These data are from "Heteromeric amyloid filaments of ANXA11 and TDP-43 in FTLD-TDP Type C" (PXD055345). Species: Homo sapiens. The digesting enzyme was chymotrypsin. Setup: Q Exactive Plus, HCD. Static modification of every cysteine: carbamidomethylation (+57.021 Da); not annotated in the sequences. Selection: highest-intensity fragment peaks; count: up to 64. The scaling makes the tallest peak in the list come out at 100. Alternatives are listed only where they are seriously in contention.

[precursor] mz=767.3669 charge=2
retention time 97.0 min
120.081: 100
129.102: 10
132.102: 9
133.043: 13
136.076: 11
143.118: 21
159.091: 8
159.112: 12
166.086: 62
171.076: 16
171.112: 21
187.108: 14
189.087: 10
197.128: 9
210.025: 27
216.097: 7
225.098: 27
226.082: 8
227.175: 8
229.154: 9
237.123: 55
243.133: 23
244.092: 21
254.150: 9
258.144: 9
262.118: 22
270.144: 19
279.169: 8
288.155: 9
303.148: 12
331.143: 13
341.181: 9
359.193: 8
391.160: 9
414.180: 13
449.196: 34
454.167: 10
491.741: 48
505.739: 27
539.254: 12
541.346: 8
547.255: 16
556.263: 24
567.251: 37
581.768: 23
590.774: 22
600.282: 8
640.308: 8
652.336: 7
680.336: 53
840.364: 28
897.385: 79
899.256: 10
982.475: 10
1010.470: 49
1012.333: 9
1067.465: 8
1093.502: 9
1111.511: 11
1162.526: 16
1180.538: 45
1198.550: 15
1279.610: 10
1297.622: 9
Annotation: 120.081 is imm(F) | 897.385 is b(8) | 166.086 is y(1) | 237.123 is y(2) | 680.336 is b(6) | 1010.470 is b(9) | 1180.538 is b(11)-H2O | 567.251 is b(5) | 449.196 is b(8)++ | 840.364 is b(7) | 505.739 is b(9)++ | 225.098 is b(2) | 556.263 is b(10)++ | 590.774 is b(11)-H2O++ | 143.118 is int GI-CO | 171.112 is int GI | 270.144 is int TSV-H2O | 547.255 is b(10)-H2O++ | 171.076 is int TS-H2O | 1198.550 is b(11) | 187.108 is int SV | 331.143 is int ICG | 133.043 is imm(C(cam)) | 539.254 is a(5) | 159.112 is int SV-CO | 1111.511 is b(10) | 982.475 is a(9) | 189.087 is int TS | 454.167 is b(4) | 1279.610 is b(12)-H2O | 288.155 is int TSV | 1093.502 is b(10)-H2O | 1297.622 is b(12) | 258.144 is int SVA | 359.193 is int GITS | 227.175 is int II | 640.308 is b(12)-H2O++ | 652.336 is a(6)
Suggested sequence: SHDNIICGITSVAF
ID confidence: 90%
Monoisotopic mass: 1532.7293 Da; Mass error: -6.6 ppm; Intensity explained: 72%; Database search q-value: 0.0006